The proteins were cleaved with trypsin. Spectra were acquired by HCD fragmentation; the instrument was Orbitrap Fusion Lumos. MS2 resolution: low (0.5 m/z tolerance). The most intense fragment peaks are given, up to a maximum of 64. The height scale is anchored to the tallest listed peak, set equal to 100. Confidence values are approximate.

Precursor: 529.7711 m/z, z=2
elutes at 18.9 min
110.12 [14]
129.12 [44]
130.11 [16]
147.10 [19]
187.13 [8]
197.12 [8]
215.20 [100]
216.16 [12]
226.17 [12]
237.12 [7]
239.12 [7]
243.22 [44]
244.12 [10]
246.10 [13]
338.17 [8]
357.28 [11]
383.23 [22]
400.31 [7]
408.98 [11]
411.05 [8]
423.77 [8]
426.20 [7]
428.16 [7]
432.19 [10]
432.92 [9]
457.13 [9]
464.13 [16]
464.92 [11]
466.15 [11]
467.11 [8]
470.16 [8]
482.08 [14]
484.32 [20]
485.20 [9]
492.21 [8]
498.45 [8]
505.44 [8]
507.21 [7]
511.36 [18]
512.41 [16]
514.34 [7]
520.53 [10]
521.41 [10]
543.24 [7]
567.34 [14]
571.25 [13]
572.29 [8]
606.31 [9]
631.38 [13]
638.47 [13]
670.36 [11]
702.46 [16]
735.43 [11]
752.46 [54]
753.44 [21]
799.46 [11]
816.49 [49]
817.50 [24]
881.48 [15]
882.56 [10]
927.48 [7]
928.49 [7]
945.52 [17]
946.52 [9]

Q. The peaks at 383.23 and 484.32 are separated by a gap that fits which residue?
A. The peaks are 101.09 apart, matching threonine (T) with residue mass 101.05.

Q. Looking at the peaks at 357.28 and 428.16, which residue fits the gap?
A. Difference 70.88, in line with alanine (A) (residue mass 71.04).

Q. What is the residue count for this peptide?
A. 9 residues in total.

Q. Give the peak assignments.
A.
mz,ion
110.12,Imm-H
129.12,y1-H2O
147.10,y1
215.20,a2
243.22,b2
246.10,y2
357.28,b3
383.23,y3
408.98,y7++
428.16,b4
484.32,y4
485.20,y4 isotope
631.38,y5
702.46,y6
799.46,y7-NH3
816.49,y7
817.50,y7 isotope
927.48,y8-H2O
928.49,y8-NH3
945.52,y8
946.52,y8 isotope

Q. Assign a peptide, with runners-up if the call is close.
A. LENAM(ox)THVK
How sure: firm
Not ruled out: -

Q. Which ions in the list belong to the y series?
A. y1, y2, y3, y4, y5, y6, y7 and y8.

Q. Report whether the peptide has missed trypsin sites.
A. Zero missed sites.

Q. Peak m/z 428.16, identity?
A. The m/z 428.16 peak is b4, meaning the first 4 residues (LENA), charge 1+.

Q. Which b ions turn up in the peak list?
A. b2, b3 and b4.